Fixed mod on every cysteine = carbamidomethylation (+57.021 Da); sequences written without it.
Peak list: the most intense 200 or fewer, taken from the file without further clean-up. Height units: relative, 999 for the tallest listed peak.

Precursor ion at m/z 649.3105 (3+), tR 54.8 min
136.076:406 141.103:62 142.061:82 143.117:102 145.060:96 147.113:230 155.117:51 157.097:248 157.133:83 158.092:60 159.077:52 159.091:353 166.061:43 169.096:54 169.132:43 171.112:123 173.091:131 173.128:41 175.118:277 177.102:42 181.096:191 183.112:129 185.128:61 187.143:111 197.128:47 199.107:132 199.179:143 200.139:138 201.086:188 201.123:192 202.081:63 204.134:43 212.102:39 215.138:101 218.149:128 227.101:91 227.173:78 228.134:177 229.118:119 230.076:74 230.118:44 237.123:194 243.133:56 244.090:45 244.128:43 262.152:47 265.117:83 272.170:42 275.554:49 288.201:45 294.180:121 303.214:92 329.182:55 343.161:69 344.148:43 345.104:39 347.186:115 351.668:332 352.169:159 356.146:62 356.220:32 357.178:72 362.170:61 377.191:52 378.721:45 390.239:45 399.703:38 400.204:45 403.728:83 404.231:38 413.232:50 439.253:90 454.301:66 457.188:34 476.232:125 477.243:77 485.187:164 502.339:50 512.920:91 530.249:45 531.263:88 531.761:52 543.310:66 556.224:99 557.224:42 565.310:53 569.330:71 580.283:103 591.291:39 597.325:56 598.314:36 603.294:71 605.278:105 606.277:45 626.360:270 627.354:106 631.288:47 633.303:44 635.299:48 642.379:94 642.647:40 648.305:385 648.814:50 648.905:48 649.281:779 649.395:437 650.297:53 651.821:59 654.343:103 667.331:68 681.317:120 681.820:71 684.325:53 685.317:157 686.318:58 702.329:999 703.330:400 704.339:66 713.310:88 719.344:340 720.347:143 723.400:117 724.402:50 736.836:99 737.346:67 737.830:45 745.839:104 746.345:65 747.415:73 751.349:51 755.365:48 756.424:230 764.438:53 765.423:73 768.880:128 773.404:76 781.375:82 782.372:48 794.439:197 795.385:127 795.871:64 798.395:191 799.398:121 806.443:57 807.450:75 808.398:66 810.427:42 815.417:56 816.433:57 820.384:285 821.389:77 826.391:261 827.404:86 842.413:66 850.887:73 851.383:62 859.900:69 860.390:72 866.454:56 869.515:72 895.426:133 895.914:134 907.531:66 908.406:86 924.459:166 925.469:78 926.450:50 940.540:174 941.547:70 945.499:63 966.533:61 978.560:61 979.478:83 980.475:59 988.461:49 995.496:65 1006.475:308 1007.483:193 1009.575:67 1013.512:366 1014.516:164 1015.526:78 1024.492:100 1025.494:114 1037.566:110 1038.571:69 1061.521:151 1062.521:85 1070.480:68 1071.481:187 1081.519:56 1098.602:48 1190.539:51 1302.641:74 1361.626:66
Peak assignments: y1 at 175.118, y2 at 288.201, y4 at 502.339, y6 at 764.438, y7 at 924.459, y8 at 1061.521, y8++ at 531.263, y11 at 1361.626, y11++ at 681.317, y12++ at 745.839, y14++ at 859.900, b2 at 157.097, b3 at 228.134, b4 at 357.178, y1-NH3 at 158.092, y12-H2O++ at 736.836, y14-H2O++ at 850.887, a3 at 200.139, a4 at 329.182, y8++ isotope at 531.761, y11++ isotope at 681.820, y12++ isotope at 746.345, y14-H2O++ isotope at 851.383, y7 isotope at 925.469, y8 isotope at 1062.521
Call: GVAEVENGEHCDFTILR
Confidence: 0.99
Mods: only the fixed ones
Theoretical neutral mass: 1944.9000 Da
Source protein: Septin-7 (SEPTIN7, Q16181)
Position in protein: 270-286
Observed mass: 1944.910 Da
Peptide ends: one end was not made by the enzyme
Order not shown by the fragments: G1-V2, N7-E9, D12-F13, T14-I15

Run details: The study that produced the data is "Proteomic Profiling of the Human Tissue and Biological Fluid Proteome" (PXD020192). The sample comes from Homo sapiens. Sample details: material: medulla oblongata; clinical group: normal. Proteolysis was carried out with trypsin. How were the spectra acquired? On Q Exactive HF, using HCD.